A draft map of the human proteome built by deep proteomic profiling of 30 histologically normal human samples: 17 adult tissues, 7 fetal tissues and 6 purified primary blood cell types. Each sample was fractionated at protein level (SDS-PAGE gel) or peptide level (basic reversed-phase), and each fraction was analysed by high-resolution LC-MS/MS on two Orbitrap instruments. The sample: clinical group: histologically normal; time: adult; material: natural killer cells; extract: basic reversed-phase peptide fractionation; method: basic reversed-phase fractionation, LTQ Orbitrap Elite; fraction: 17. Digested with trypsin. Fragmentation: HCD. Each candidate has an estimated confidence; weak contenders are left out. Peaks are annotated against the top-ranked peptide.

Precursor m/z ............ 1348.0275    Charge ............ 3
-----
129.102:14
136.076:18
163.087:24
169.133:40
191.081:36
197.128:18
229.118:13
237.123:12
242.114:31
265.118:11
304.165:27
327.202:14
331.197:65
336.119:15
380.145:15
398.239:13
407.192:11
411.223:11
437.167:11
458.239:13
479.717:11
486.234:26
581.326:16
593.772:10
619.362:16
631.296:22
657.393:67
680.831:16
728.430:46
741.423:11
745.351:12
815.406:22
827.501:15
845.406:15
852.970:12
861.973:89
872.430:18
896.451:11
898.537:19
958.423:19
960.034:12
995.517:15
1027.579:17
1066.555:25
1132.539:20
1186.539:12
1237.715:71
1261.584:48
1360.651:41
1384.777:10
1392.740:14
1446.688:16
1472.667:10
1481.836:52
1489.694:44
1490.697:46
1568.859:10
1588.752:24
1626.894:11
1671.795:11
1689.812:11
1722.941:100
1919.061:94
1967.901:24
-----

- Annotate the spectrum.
  y3 = 331.197, y6 = 657.393, y7 = 728.430, y8 = 827.501, y9 = 898.537, y10 = 1027.579, y12 = 1237.715, y12++ = 619.362, y13 = 1384.777, y14 = 1481.836, y14++ = 741.423, y15 = 1568.859, y17 = 1722.941, y17++ = 861.973, y19 = 1919.061, y19++ = 960.034, b1 = 191.081, b2 = 304.165, b6 = 815.406, b7 = 872.430, b9 = 1132.539, b10 = 1261.584, b10++ = 631.296, b11 = 1360.651, b11++ = 680.831, b12 = 1489.694, b12++ = 745.351, b13 = 1588.752, b14 = 1689.812, b14++ = 845.406, b16 = 1967.901, y1-H2O = 129.102, y17-H2O++ = 852.970, b12-NH3 = 1472.667, b14-H2O = 1671.795, a1 = 163.087, int. VP-CO = 169.133, int. VP = 197.128, int. EV = 229.118, int. TY-CO = 237.123, int. PGS = 242.114, int. TY = 265.118, int. PTK = 327.202, int. YDG = 336.119, int. TYD = 380.145, int. APTK = 398.239, int. PLEA = 411.223, int. TYDG = 437.167, int. PGSPF = 486.234, int. PLEAVA = 581.326, imm Y = 136.076, b12 isotope = 1490.697

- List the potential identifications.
  (carb)-FLPREEGPYEVEVTYDGVPVPGSPFPLEAVAPTKPSK - very high

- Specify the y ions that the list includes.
  y3, y6, y7, y8, y9, y10, y12, y13, y14, y15, y17 and y19.

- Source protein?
  Filamin-A (FLNA, P21333), residues 1033 to 1069.